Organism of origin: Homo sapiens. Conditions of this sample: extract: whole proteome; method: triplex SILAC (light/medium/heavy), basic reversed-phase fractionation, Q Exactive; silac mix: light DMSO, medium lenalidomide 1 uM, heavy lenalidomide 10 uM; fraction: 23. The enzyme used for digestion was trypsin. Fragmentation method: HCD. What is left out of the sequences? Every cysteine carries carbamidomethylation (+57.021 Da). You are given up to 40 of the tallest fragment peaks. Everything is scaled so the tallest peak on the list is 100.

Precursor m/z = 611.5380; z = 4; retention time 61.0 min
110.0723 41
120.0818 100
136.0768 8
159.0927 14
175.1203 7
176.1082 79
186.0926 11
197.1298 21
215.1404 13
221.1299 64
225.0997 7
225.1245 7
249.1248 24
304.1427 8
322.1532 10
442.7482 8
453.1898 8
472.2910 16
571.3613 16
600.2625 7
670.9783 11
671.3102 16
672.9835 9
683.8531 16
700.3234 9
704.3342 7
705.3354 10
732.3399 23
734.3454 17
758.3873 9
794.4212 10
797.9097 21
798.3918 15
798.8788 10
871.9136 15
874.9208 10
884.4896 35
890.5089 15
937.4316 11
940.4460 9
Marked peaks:
- y(1), 175.1203
- y(4), 472.2910
- y(5), 571.3613
- y(8), 884.4896
- y(8)++, 442.7482
- y(12)++, 705.3354
- y(14)++, 871.9136
- y(15)++, 937.4316
- y(16)+++, 670.9783
- y(18)+++, 732.3399
- b(2), 249.1248
- a(2), 221.1299
- internal VP, 197.1298
- internal SH, 225.0997
- internal PSH-H2O, 304.1427
- internal PSH, 322.1532
- internal PSHMF, 600.2625
- H immonium, 110.0723
- F immonium, 120.0818
- W immonium, 159.0927
- y(16)+++ isotope, 671.3102
Peptide: FTPSHMFWNCNHPTDVPSIR
Reliability: 90%
Formula: C109H155N31O30S2
Theoretical neutral mass: 2442.0998 Da
Mass error: +9.5 ppm
Organism: Homo sapiens
Residues whose order the peaks leave open: F1-T2, P3-S4, F7-W8, N9-H12, P13-D15, P17-I19